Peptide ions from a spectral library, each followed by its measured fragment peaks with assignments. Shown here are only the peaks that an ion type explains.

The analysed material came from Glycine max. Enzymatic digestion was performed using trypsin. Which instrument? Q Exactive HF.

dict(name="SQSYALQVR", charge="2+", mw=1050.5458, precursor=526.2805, moz=np.array([84.045,86.097,101.071,136.076,158.092,175.119,188.103,198.087,199.071,216.098,223.108,251.102,274.188,285.119,286.101,303.130,313.187,322.139,402.245,515.330,586.365,749.430,836.461,947.487]), y=np.array([16.4,84.7,15.5,71.1,3.2,42.2,7.5,6.8,22.9,74.0,12.8,7.7,6.7,13.1,3.4,11.0,4.1,8.9,11.4,25.6,43.7,30.2,100.0,7.1]), label=["Imm-Q-17","Imm-L/I","Imm-Q","Imm-Y","y1-17","y1","a2","b2-18","b2-17","b2","internal SY-28","internal SY","y2","b3-18","b3-17","b3","internal ALQ","internal SYA","y3","y4","y5","y6","y7","y8-17"])
Certainty: secure, 99%

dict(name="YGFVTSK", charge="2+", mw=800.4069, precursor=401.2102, moz=np.array([72.081,74.061,84.081,120.081,129.102,130.086,136.075,147.112,173.129,177.102,193.097,201.123,205.097,216.134,219.149,221.091,234.144,247.144,291.167,304.165,317.181,335.192,368.160,405.211,416.250,434.259,581.328,638.349]), y=np.array([16.9,1.9,9.6,21.9,11.0,4.8,100.0,11.4,2.0,1.9,5.2,3.4,5.5,3.5,3.5,6.3,11.7,2.0,1.4,3.8,1.7,17.4,1.2,2.1,1.2,4.6,3.7,7.6]), label=["Imm-V","Imm-T","Imm-K-17","Imm-F","y1-18","y1-17","Imm-Y","y1","internal VT-28","internal GF-28","a2","internal VT","internal GF","y2-18","internal FV-28","b2","y2","internal FV","y5^2+","internal GFV","y3-18","y3","b3","internal GFVT","y4-18","y4","y5","y6"])
Certainty: secure, 99%

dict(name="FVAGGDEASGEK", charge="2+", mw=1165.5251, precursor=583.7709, moz=np.array([84.045,84.081,101.072,102.055,120.081,129.066,129.102,147.113,219.149,247.144,333.176,420.209,491.246,792.334,849.350,920.395]), y=np.array([4.7,13.6,3.4,2.8,100.0,3.7,17.2,9.7,97.6,23.7,4.6,18.0,4.1,12.6,16.6,36.7]), label=["Imm-E-18","Imm-K-17","internal AG-28","Imm-E","Imm-F","internal AG","y1-18","y1","a2","b2","y3","y4","y5","y8","y9","y10"])
Certainty: secure, 99%

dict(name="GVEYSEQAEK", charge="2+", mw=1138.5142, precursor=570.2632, moz=np.array([84.045,84.081,101.072,102.055,129.102,130.086,136.076,147.113,157.097,199.072,200.102,217.082,258.145,276.155,286.139,311.133,329.145,345.142,347.193,457.242,458.224,475.252,586.279,604.298,691.325,854.388,983.435]), y=np.array([5.7,5.7,5.0,16.9,100.0,4.5,9.7,11.0,37.1,2.3,1.9,5.0,6.0,5.5,4.7,1.3,1.4,4.2,8.0,1.9,2.2,7.9,1.5,7.9,20.3,13.7,8.3]), label=["Imm-E-18","Imm-K-17","Imm-Q","Imm-E","a2","y1-17","Imm-Y","y1","b2","internal SE-18","internal QA","internal SE","a3","y2","b3","internal EQA-18","internal EQA","internal SEQ","y3","y4-18","y4-17","y4","y5-18","y5","y6","y7","y8"])
Certainty: secure, 99%